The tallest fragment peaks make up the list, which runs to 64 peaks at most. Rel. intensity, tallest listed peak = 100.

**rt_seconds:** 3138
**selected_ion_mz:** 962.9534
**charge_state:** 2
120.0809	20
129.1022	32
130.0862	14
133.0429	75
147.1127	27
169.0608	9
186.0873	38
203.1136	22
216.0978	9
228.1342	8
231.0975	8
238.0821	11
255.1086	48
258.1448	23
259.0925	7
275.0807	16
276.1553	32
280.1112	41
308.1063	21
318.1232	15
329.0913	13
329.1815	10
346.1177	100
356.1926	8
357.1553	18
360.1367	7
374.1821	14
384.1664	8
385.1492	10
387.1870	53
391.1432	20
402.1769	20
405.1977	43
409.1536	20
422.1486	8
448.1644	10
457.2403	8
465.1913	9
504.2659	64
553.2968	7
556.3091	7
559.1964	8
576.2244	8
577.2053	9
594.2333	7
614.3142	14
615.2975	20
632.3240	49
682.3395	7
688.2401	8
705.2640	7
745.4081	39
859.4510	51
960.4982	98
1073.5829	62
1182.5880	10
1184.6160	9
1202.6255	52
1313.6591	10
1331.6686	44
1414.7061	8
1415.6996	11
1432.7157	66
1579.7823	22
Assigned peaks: 120.0809 -> imm(F), 129.1022 -> y1-18, 130.0862 -> y1-17, 133.0429 -> imm(C(cam)), 147.1127 -> y1, 169.0608 -> b2-17, 186.0873 -> b2, 216.0978 -> TN internal, 228.1342 -> NL internal, 231.0975 -> TE internal, 258.1448 -> y2-18, 259.0925 -> EE internal, 275.0807 -> NC[+57.0215] internal, 276.1553 -> y2, 280.1112 -> C[+57.0215]F-28 internal, 308.1063 -> C[+57.0215]F internal, 318.1232 -> a3, 329.0913 -> b3-17, 329.1815 -> LTN internal, 346.1177 -> b3, 356.1926 -> NLQ internal, 387.1870 -> y3-18, 391.1432 -> C[+57.0215]FT-18 internal, 405.1977 -> y3, 409.1536 -> C[+57.0215]FT internal, 422.1486 -> NC[+57.0215]F internal, 457.2403 -> TNLQ internal, 504.2659 -> y4, 576.2244 -> b5-18, 577.2053 -> b5-17, 594.2333 -> b5, 614.3142 -> y5-18, 615.2975 -> y5-17, 632.3240 -> y5, 705.2640 -> b6-18, 745.4081 -> y6, 859.4510 -> y7, 960.4982 -> y8, 1073.5829 -> y9, 1184.6160 -> y10-18, 1202.6255 -> y10, 1313.6591 -> y11-18, 1331.6686 -> y11, 1414.7061 -> y12-18, 1415.6996 -> y12-17, 1432.7157 -> y12, 1579.7823 -> y13
Best candidate: ANC[+57.0215]FTEELTNLQVEEK, probability 99%
Modifications: carbamidomethylation on C3; Calculated mass: 1923.8884 Da; Intensity explained: 86%; Backbone bonds with an ion: 14 of 15; From protein: Obscurin (OBSCN, Q5VST9); Taxon: Homo sapiens; Observed mass: 1923.892 Da

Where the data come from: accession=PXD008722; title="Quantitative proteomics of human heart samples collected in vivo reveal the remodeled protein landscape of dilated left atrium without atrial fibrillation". Sample: Homo sapiens. Conditions of this sample: material: right atrium biopsy; clinical group: mitral valve regurgitation; fraction: 1. The enzyme used for digestion was trypsin. Instrument: Q Exactive; fragmentation: HCD.